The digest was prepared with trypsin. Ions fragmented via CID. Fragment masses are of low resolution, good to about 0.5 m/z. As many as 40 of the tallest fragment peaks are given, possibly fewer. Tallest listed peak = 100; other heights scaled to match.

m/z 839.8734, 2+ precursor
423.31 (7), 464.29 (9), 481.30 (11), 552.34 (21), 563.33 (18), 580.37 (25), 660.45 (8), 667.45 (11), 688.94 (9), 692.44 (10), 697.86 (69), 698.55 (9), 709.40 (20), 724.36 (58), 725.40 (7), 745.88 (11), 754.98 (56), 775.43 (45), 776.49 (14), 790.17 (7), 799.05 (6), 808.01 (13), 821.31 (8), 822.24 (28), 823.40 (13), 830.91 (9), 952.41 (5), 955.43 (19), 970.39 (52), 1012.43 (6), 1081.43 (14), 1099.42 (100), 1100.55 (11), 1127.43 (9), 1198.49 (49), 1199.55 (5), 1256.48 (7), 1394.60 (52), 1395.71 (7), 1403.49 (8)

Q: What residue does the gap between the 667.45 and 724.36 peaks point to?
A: The residue mass of glycine (G) is 57.02, which matches the gap of 56.91.

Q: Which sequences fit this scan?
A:
1) VANPVVEMDGDEM(+15.99)TR: 0.99

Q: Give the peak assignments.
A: 423.31 y3; 464.29 b5-NH3; 481.30 b5; 552.34 y4 or a6; 563.33 b6-NH3; 580.37 b6; 667.45 y5; 688.94 y12-H2O++; 692.44 b7-NH3; 697.86 y12++; 709.40 b7; 724.36 y6; 725.40 y6 M+1; 745.88 y13-H2O++; 754.98 y13++; 821.31 y7-H2O; 822.24 y7-NH3; 830.91 parent-H2O++; 952.41 y8-H2O; 955.43 b9; 970.39 y8; 1012.43 b10; 1081.43 y9-H2O; 1099.42 y9; 1100.55 y9 M+1; 1127.43 b11; 1198.49 y10; 1199.55 y10 M+1; 1256.48 b12; 1394.60 y12; 1395.71 y12 M+1; 1403.49 b13

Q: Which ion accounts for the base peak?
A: The identity of the m/z 1099.42 peak is y9: the last 9 residues (EMDGDEMTR), charge 1+.

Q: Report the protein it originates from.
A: Isocitrate dehydrogenase [NADP] (Q5QGY7), residues 48 to 62 (shared; other genes: 3).